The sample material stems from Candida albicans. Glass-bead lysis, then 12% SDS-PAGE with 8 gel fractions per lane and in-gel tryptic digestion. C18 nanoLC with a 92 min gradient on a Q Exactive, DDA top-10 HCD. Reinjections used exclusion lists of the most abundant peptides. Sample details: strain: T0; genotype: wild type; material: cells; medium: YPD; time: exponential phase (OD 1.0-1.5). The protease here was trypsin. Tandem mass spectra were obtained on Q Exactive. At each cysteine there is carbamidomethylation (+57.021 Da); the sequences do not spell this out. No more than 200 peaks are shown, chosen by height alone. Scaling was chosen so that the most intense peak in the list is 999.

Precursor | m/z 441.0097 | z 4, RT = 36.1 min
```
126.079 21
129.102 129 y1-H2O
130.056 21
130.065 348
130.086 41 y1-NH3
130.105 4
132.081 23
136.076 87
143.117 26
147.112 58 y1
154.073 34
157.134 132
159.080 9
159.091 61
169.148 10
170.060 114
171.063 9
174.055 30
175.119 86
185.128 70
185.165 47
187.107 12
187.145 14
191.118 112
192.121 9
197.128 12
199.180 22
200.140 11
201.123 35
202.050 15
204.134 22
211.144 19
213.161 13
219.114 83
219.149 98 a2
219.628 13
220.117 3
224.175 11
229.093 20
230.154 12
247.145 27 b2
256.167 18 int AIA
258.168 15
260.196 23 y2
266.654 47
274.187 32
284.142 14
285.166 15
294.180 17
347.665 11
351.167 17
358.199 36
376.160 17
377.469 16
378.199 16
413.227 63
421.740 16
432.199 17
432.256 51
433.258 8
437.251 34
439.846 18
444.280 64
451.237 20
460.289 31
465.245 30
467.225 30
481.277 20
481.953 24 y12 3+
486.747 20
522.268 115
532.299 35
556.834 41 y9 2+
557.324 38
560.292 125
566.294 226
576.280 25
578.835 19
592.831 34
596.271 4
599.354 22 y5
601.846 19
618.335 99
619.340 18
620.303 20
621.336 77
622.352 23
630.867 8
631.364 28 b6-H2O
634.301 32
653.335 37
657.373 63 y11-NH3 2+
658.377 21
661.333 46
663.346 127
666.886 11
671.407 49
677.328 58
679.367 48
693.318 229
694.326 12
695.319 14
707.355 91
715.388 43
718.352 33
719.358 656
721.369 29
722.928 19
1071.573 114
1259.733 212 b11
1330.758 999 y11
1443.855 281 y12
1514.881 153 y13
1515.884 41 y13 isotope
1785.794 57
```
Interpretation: VFAIAFTKRQPNQIK (99%)
Mods: none
Intensity explained: 32%
Backbone bonds with an ion: 8 of 14
Observed mass: 1760.010 Da
Stretches of unproven order: V1-F2, A5-F6, T7-Q10, N12-Q13